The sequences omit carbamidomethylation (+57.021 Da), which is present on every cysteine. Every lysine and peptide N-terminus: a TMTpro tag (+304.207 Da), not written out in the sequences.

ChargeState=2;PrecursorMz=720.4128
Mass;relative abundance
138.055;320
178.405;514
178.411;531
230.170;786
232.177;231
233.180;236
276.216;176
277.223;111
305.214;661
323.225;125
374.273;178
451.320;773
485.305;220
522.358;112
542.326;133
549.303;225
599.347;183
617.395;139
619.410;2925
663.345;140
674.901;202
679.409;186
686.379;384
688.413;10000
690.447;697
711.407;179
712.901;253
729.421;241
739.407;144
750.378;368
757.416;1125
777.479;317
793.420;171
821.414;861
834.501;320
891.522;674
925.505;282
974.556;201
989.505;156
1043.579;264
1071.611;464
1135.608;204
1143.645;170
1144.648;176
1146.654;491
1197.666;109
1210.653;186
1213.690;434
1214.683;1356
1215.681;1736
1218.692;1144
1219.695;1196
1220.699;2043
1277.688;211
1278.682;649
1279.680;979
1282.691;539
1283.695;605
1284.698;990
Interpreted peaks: y1 +K (451.320), y2 +A (522.358), y3 +P (619.410), y4 +A (690.447), y5 +S (777.479), y6 +G (834.501), y7 +G (891.522), b2 +PM[Oxidation] (549.303), b4 +GG (663.345), b5 +S (750.378), b6 +A (821.414), b8 +PA (989.505), y8-64 (974.556), b2-64 (485.305), b3-64 (542.326), b4-64 (599.347), b5-64 (686.379), b6-64 (757.416), b8-64 (925.505), a1 (374.273), a6 (793.420), parent-64^2+ (688.413), parent-18^2+ (711.407), cleaved tag (305.214)
Best candidate: PM[Oxidation]GGSAPAK [0.98]
Chemical formula: C50[13C]14H108N12[15N]4O18S | Precursor error: +0.8 ppm | Cleavages seen: 7 of 8 | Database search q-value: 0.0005 | Organism: Homo sapiens | Observed mass: 1438.811 Da

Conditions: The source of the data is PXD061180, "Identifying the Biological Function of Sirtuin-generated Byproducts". Organism of origin: Homo sapiens. Recorded for this sample: strain: HCT116; material: cell lysate; extract: soluble fraction after 48-58 °C heat gradient; multiplexed treatments: water control, O-acetyl-ADP-ribose, ADP-ribose, nicotinamide, NAD, AMP (1 mM each). Digest: trypsin. Note that the data were acquired on Orbitrap Fusion Lumos with HCD fragmentation.